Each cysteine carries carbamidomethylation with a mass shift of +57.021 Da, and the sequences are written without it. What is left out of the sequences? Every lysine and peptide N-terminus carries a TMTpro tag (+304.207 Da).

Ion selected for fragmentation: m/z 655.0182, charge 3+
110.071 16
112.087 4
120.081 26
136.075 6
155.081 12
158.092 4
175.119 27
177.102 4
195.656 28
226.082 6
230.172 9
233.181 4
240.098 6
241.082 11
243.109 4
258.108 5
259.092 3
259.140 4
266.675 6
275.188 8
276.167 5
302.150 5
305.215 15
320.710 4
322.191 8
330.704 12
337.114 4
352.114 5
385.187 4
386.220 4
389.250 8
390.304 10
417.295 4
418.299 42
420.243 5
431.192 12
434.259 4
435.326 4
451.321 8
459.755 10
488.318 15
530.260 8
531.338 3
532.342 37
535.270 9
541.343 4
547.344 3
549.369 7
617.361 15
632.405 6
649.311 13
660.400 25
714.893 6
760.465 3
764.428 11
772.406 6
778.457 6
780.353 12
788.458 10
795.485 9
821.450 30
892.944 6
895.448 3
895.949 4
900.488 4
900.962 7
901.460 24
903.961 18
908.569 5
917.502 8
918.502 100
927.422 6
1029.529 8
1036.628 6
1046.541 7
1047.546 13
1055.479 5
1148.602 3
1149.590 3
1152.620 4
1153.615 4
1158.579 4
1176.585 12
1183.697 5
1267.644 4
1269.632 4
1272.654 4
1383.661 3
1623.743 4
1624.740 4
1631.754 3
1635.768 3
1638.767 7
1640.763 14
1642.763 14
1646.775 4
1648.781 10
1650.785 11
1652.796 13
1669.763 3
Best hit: DDNMFQIGKMR - 99%
Chemical formula: C72[13C]14H141N19[15N]4O24S2 | Calculated mass: 1962.0312 Da | Share of listed intensity explained: 17% | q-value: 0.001 | Protein match: Activated RNA polymerase II transcriptional coactivator p15 (SUB1, P53999) | Location: 60-70 | Protein's organism: Homo sapiens | Precursor neutral mass: 1962.033 Da | Order taken from the database: G8-M10
Explained peaks: 112.087 -> imm R-NH3, 120.081 -> imm F, 158.092 -> y1-NH3+, 175.119 -> y1+, 305.215 -> tag ion, 420.243 -> b1+, 535.270 -> b2+, 649.311 -> b3+, 714.893 -> y9++, 772.406 -> y10++, 778.457 -> y4-NH3+, 780.353 -> b4+, 795.485 -> y4+, 908.569 -> y5+, 927.422 -> b5+, 1036.628 -> y6+, 1055.479 -> b6+, 1183.697 -> y7+

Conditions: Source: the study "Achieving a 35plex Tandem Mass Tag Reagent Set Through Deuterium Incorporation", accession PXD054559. The sample originates from Homo sapiens. Recorded for this sample: material: cells. Proteins were digested with trypsin. Fragmentation mode: HCD.